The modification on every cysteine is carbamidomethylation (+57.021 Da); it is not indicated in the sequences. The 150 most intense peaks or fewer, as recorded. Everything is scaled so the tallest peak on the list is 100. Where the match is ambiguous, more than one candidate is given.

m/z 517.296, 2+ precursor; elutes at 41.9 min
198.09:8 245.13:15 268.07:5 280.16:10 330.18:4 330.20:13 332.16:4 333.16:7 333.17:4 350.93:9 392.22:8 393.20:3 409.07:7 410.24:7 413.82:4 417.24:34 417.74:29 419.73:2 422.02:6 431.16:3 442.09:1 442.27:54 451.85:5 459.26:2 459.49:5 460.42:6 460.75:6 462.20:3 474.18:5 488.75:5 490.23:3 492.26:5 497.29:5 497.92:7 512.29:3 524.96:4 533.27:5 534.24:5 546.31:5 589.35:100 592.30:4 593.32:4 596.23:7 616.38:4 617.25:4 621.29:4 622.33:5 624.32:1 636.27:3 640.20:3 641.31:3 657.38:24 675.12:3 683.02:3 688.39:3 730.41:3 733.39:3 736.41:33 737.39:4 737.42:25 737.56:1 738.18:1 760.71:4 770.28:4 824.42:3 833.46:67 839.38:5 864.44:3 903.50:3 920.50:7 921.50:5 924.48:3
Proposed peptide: ISPFFIPGR (99%)
Mods: none; Molecular formula: C51H76N12O11; Calculated mass: 1032.5757 Da; Explained intensity: 55%; Bond coverage: 5 of 8; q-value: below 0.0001; From protein: 3-oxoacyl-[acyl-carrier-protein] synthase 2 (fabF, Q57EQ6); Residues: 136-144; Organism: Brucella abortus; Measured neutral mass: 1032.577 Da
Annotated peaks: [(589.35, "y5"), (833.46, "y7"), (442.27, "y4"), (417.24, "y7++"), (736.41, "y6"), (417.74, "y7++ isotope"), (245.13, "int(PF)"), (280.16, "b3-H2O"), (920.50, "y8"), (460.75, "y8++"), (921.50, "y8 isotope"), (332.16, "int(SPF)"), (592.30, "b5")]

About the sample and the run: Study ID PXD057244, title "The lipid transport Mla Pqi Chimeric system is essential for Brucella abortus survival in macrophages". Origin (species): Brucella abortus. Experimental condition: material: cell lysate; extract: Strep-tag affinity pull-down of MpcA (MagStrep XT beads). The protease here was trypsin. MS/MS acquired on timsTOF Pro.